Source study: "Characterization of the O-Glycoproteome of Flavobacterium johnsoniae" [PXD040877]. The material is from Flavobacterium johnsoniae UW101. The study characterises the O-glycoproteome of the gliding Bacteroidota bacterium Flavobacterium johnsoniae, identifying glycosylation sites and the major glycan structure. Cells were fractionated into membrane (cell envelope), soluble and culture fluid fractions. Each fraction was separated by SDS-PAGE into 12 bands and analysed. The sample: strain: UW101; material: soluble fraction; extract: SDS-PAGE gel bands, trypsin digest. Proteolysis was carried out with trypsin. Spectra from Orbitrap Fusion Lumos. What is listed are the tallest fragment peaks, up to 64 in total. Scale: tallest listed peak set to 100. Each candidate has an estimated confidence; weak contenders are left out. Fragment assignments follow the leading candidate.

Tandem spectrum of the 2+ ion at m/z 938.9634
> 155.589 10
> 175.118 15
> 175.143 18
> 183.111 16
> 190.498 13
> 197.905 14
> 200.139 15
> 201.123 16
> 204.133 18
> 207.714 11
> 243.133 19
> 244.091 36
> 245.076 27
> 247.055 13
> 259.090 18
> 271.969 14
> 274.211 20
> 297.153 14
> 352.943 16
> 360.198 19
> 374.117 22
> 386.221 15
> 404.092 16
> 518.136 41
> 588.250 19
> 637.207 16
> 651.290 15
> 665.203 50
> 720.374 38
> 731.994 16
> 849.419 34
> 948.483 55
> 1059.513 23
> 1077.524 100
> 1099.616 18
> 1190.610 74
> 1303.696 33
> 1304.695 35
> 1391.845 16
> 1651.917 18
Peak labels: y1 = 175.118, y3 = 360.198, y6 = 720.374, y7 = 849.419, y8 = 948.483, y9 = 1077.524, y10 = 1190.610, y11 = 1303.696, b2 = 201.123, y9-H2O = 1059.513, b2-H2O = 183.111, internal EL = 243.133, internal EN = 244.091, internal DE = 245.076, internal EE = 259.090, internal DEE = 374.117, y11 iso1 = 1304.695
Peptide call: VTDEELLEVENFVNAR, probability 0.99
Mods: none
Precursor error: -4.9 ppm
Backbone bonds with an ion: 9 of 15
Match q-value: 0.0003
Species: Flavobacterium johnsoniae
Order not fixed by the main ion series: V1-T2, D3-E5, N11-V13, N14-A15